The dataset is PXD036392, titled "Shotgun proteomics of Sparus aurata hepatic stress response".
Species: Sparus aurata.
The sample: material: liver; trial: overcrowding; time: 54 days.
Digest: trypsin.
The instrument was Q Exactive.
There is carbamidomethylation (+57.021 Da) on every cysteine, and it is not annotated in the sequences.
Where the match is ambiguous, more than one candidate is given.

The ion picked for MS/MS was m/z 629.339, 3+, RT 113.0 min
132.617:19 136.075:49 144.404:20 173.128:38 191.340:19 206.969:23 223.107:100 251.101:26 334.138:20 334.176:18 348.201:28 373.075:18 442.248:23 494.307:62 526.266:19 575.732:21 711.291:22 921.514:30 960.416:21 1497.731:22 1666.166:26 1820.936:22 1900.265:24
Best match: SYTVNSSILNAIEPHLK
Conf.: 0.60
Close rivals: something unlisted (confidence 0.40)
Precursor neutral mass: 1884.995 Da
Assignments:
132.617 19 n/a
136.075 49 Imm-Y
144.404 20 n/a
173.128 38 n/a
191.340 19 n/a
206.969 23 n/a
223.107 100 a2
251.101 26 b2
334.138 20 b3-H2O
334.176 18 n/a
348.201 28 internal PHL
373.075 18 n/a
442.248 23 n/a
494.307 62 y4
526.266 19 n/a
575.732 21 n/a
711.291 22 n/a
921.514 30 y8
960.416 21 n/a
1497.731 22 n/a
1666.166 26 n/a
1820.936 22 n/a
1900.265 24 n/a